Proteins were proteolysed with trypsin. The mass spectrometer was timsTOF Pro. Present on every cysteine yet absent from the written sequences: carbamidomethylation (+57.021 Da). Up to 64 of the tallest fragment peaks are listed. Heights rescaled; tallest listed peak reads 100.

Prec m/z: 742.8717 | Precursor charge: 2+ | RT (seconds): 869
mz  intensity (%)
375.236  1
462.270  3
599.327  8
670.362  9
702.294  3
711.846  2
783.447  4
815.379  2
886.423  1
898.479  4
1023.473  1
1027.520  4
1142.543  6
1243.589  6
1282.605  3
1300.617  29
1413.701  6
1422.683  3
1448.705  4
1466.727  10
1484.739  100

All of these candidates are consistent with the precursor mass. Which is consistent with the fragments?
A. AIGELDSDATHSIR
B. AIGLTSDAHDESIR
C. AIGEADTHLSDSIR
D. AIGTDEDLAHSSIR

The answer is D, AIGTDEDLAHSSIR. b and y ions that find a matching peak: 5 for A, 4 for B, 4 for C and 15 for D.

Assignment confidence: 99%
Annotation: y3+ = 375.24, y4+ = 462.27, y5+ = 599.33, y6+ = 670.36, y7+ = 783.45, y8+ = 898.48, y9+ = 1027.52, y10+ = 1142.54, y11+ = 1243.59, y12+ = 1300.62, y13+ = 1413.70, b7+ = 702.29, b8+ = 815.38, b9+ = 886.42, b10+ = 1023.47, y12-H2O+ = 1282.61, prec+ = 1484.74